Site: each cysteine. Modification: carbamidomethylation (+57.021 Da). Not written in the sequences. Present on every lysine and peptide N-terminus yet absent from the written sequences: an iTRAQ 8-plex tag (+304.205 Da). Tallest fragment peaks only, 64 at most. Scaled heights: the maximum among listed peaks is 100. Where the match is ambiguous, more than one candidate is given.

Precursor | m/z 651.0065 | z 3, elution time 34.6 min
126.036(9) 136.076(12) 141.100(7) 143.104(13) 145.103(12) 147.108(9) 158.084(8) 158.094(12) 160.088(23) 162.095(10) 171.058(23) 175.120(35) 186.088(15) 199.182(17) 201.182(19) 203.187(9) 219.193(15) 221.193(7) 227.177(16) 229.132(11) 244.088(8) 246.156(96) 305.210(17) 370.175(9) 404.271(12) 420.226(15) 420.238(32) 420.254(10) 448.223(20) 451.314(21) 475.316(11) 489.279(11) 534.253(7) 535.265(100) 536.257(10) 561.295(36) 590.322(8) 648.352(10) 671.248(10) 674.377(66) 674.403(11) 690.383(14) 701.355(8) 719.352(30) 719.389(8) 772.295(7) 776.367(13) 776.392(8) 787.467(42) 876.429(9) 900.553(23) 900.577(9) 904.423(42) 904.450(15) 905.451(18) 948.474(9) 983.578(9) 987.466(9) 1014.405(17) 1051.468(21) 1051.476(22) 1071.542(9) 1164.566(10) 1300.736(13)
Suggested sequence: DDPSGQM(+15.99)LLLLSDAR, very strong
Error: -3.0 ppm
Bonds covered: 12 of 14
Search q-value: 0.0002
Fragment ions: b2 at 535.265; y2 at 246.156; y6 at 674.377; b6 at 904.423; y7 at 787.467; y5 at 561.295; y1 at 175.120; b1 at 420.238; b4 at 719.352; y8 at 900.553; b7 at 1051.468; y4 at 448.223; LL-CO internal at 199.182; LL internal at 227.177; GQ internal at 186.088; b5 at 776.367; y1-NH3 at 158.094; y2-NH3 at 229.132; b8 at 1164.566; PSGQ internal at 370.175; b7-CH4SO at 987.466

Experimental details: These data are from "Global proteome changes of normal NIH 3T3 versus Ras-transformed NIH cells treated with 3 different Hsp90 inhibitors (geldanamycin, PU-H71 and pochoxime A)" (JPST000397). Taxonomy: Mus musculus. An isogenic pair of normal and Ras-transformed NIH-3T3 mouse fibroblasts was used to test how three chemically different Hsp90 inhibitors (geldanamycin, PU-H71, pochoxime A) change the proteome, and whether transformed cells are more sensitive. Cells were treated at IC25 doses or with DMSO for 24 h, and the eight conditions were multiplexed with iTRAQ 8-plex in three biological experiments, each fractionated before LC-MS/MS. Sample conditions: material: cultured fibroblast cells; time: 24 h treatment; medium: DMEM with 10% fetal bovine serum; mixed in run: normal NIH-3T3 and Ras-transformed NIH-3T3 cells treated with vehicle (DMSO), geldanamycin, PU-H71 or pochoxime A. Proteolysis was carried out with trypsin. Instrument of acquisition: TripleTOF 5600.